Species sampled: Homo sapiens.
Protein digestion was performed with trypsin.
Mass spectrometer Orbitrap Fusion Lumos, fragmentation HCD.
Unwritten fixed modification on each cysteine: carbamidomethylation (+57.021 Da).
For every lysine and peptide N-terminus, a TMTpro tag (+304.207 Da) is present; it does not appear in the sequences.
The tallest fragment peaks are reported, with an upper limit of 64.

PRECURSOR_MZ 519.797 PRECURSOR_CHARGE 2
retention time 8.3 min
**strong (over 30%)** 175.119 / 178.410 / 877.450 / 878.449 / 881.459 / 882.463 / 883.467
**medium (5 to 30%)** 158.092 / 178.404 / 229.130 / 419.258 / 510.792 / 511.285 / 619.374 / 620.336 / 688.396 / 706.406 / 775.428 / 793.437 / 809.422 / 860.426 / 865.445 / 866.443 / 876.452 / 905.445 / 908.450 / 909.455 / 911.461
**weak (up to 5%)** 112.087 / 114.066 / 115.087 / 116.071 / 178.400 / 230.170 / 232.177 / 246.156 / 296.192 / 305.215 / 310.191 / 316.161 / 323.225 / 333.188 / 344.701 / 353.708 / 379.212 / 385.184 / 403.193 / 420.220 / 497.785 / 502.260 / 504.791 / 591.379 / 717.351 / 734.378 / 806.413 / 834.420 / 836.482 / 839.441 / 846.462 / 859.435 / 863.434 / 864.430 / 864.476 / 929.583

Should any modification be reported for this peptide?
Nope.

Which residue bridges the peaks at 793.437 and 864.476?
The observed gap, 71.039, agrees with the residue mass of alanine (A), 71.037.

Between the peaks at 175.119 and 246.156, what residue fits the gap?
The gap is 71.037, which matches alanine (A), residue mass 71.037.

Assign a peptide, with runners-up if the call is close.
#1 NTVSSAR | very likely

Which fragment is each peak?
y1 = 175.119, b3 = 619.374, b5 = 793.437, b4 = 706.406, p-H2O 2+ = 510.792, y2-NH3 = 229.130, y1-NH3 = 158.092, y6 = 620.336, p-NH3 2+ = 511.285, b5-H2O = 775.428, b1 = 419.258, b4-H2O = 688.396, y2 = 246.156, y3-NH3 = 316.161, y4-NH3 = 403.193, y3 = 333.188, a6 = 836.482, b6 = 864.476, a3 = 591.379, y4 = 420.220, b6-H2O = 846.462, imm. R-NH3 = 112.087, y5-NH3 = 502.260, cleaved tag = 305.215